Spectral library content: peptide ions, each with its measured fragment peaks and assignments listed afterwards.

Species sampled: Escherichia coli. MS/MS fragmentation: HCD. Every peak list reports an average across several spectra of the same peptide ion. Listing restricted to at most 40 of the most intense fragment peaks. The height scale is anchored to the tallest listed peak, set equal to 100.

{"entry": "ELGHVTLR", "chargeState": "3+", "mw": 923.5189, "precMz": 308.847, "peaks": [[70.066, 13], [72.081, 14, "V immonium"], [84.045, 30, "E-H2O immonium"], [84.081, 24], [86.097, 100, "L/I immonium"], [102.055, 6, "a1"], [110.072, 27, "H immonium"], [120.081, 30], [129.066, 7], [129.102, 39], [130.086, 7], [136.076, 9], [141.066, 6], [147.113, 10], [150.066, 5], [167.093, 27, "int. GH-CO"], [175.119, 27, "y1"], [178.061, 17], [185.165, 7], [195.088, 59, "int. GH"], [197.128, 48], [204.135, 8], [215.139, 6, "a2"], [244.165, 13], [251.150, 7], [253.093, 5], [253.166, 7], [288.203, 12, "y2"], [294.155, 7, "int. GHV"], [313.193, 22, "y5++"], [324.185, 12], [341.219, 9], [341.703, 38, "y6++"], [366.177, 5], [382.191, 6], [389.250, 30, "y3"], [410.287, 5], [438.284, 9], [488.319, 49, "y4"], [600.347, 6]]}
Confidence: confident

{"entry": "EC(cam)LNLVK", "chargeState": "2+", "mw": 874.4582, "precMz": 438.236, "peaks": [[70.065, 8], [72.081, 29, "V immonium"], [84.045, 44, "E-H2O immonium"], [84.081, 35, "K-NH3 immonium"], [86.097, 100, "L/I immonium"], [102.055, 30, "a1"], [110.071, 7], [116.017, 5], [120.081, 8], [124.039, 6], [129.066, 77], [129.102, 39, "y1-H2O"], [130.086, 40, "y1-NH3"], [133.043, 6, "C(cam) immonium"], [136.076, 15], [147.076, 5], [147.113, 58, "y1"], [175.119, 6], [181.061, 5], [183.113, 5], [185.165, 6], [197.128, 23], [200.139, 13], [211.107, 4], [215.139, 9], [225.123, 4], [227.048, 4], [244.075, 20], [246.127, 4], [246.181, 20, "y2"], [272.069, 28, "b2-H2O"], [310.176, 11], [327.203, 5, "int. NLV"], [341.218, 12, "int. LNL"], [359.266, 6, "y3"], [385.154, 5, "b3-H2O"], [388.164, 5, "int. C(cam)LN"], [456.281, 4, "y4-NH3"], [473.308, 9, "y4"], [586.392, 7, "y5"]]}
Confidence: confident

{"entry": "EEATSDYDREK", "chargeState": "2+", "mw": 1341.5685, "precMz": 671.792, "peaks": [[102.055, 21, "a1"], [110.072, 16], [129.102, 22, "y1-H2O"], [130.086, 11, "y1-NH3"], [145.097, 23, "int. AT-CO"], [147.113, 15, "y1"], [155.081, 10, "int. AT-H2O"], [173.092, 22, "int. AT"], [175.119, 28], [195.077, 14], [213.088, 23], [231.097, 71, "a2"], [241.082, 54, "b2-H2O"], [259.092, 72, "b2"], [284.124, 24], [312.119, 37, "b3-H2O"], [330.130, 26, "b3"], [395.156, 16], [413.166, 34, "b4-H2O"], [432.257, 39, "y3"], [456.706, 22, "y7++"], [507.228, 35, "y8++"], [533.740, 10, "y9-H2O++"], [534.246, 13], [542.749, 50, "y9++"], [547.283, 17, "y4"], [617.281, 40], [617.787, 50], [653.783, 28], [662.786, 100, "precursor-H2O++"], [710.347, 59, "y5"], [825.372, 43, "y6"], [894.386, 14], [912.406, 97, "y7"], [1013.456, 64, "y8"], [1084.490, 60, "y9"]]}
Confidence: confident